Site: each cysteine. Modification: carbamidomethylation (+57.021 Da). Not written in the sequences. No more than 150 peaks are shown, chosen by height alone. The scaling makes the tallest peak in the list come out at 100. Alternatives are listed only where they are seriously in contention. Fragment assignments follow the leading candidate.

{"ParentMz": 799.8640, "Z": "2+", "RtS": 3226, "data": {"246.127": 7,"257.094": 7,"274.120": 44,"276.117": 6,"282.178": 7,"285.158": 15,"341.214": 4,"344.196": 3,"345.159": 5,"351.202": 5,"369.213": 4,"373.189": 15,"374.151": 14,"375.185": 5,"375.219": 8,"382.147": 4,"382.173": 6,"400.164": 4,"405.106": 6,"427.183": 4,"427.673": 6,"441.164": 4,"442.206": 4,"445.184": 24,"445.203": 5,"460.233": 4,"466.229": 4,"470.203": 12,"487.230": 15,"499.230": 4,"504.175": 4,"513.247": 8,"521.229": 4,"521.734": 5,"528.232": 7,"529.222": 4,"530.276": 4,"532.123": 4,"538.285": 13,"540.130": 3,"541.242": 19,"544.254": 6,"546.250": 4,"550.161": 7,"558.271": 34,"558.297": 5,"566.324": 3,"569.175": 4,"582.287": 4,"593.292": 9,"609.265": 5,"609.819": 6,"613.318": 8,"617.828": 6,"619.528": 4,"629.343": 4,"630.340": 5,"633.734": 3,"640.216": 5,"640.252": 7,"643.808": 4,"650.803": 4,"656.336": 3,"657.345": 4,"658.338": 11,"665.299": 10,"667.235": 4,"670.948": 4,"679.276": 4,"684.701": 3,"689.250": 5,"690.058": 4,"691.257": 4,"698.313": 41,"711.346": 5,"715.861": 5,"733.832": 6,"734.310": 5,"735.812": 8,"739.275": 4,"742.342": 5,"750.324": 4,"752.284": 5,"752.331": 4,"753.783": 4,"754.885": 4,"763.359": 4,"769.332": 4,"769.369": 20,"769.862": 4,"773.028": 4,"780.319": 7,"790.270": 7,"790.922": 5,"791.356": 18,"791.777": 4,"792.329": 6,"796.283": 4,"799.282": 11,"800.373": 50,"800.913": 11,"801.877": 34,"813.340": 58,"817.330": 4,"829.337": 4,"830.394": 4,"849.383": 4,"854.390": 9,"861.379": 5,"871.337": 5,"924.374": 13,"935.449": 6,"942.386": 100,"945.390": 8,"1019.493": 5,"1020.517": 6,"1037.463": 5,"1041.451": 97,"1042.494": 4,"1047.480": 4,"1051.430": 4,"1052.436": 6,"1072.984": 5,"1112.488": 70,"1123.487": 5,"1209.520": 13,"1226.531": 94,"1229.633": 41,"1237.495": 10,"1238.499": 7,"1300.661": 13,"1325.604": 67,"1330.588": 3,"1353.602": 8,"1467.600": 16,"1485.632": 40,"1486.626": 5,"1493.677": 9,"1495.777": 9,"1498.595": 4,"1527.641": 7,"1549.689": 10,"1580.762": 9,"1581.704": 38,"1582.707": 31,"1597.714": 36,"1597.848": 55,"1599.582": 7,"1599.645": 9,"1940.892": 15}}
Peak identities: 375.22: y(3); 538.29: y(4); 698.31: y(5); 813.34: y(6); 942.39: y(7); 1041.45: y(8); 521.23: y(8)(2+); 1112.49: y(9); 1226.53: y(10); 1325.60: y(11); 1485.63: y(12); 274.12: b(2); 373.19: b(3); 487.23: b(4); 558.27: b(5); 657.35: b(6); 924.37: y(7)-18; 1209.52: y(10)-17; 1467.60: y(12)-18; 734.31: y(12)-18(2+); 470.20: b(4)-17; 541.24: b(5)-17; 246.13: a(2); 530.28: a(5); 629.34: a(6); 791.36: precursor-17(2+); 374.15: int CVN; 405.11: int EDC; 445.18: int CVNA; 504.18: int VEDC; 521.73: y(8)(2+) 13C; 1486.63: y(12) 13C
Peptide candidates:
1) LCVNAVEDCYIDK - 0.99
Calculated monoisotopic mass: 1597.7116 Da | Share of listed intensity explained: 48% | Bond coverage: 10 of 12 | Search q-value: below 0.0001 | Measured neutral mass: 1597.713 Da | Order not fixed by the main ion series: I11-K13

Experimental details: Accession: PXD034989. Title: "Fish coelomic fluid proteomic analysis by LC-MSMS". Protease for the digest: trypsin. Recorded on timsTOF Pro.